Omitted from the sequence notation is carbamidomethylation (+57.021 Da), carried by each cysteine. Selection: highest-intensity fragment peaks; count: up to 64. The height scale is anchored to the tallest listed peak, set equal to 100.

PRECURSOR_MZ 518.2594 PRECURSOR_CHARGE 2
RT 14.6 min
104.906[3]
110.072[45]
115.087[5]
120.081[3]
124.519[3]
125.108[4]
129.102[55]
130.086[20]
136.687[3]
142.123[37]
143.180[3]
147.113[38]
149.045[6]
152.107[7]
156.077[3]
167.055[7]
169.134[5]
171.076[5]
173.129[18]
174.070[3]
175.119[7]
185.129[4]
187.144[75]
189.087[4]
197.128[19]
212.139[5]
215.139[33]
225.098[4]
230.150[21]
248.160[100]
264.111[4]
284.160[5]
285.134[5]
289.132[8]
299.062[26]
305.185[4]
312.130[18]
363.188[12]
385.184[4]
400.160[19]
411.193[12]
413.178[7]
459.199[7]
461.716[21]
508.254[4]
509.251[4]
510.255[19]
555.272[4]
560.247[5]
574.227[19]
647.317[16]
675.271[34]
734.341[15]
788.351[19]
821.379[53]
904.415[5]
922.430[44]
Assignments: 147.11 (y1 +K) | 248.16 (y2 +T) | 363.19 (y3 +D) | 510.26 (y4 +F) | 647.32 (y5 +H) | 734.34 (y6 +S) | 821.38 (y7 +S) | 411.19 (y7²⁺) | 922.43 (y8 +T) | 461.72 (y8²⁺) | 215.14 (b2 +IT) | 788.35 (b7) | 129.10 (y1-H2O) | 130.09 (y1-NH3) | 230.15 (y2-H2O) | 904.42 (y8-H2O) | 197.13 (b2-H2O) | 284.16 (b3-H2O) | 508.25 (b5-H2O) | 187.14 (a2) | 509.25 (p-H2O²⁺) | 171.08 (int TS-H2O) | 189.09 (int TS) | 225.10 (int SH) | 285.13 (int HF) | 312.13 (int SSH) | 400.16 (int HFD) | 413.18 (int TSSH) | 459.20 (int SSHF) | 110.07 (imm(H)) | 120.08 (imm(F))
Candidate: ITSSHFDTK
ID confidence: almost certain
Next best: none found
PTMs: none | Monoisotopic mass: 1034.5033 Da | Precursor error: +0.9 ppm | Bonds covered: 8 of 8 | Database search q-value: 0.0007 | Precursor neutral mass: 1034.504 Da

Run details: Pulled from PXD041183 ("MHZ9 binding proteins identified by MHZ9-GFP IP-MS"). Species of origin: Oryza sativa. Seedlings treated with ethylene, proteins extracted in NP-40 IP buffer, GFP-Trap bead immunoprecipitation, elution in SDS loading buffer; LC-MS/MS on a Q Exactive. Sample conditions: material: etiolated seedlings; treatment: ethylene; dose: 10 μL/L; time: 8 h ethylene, 2-day-old seedlings; extract: GFP-Trap immunoprecipitation. The protease here was trypsin. The instrument in this experiment was Q Exactive.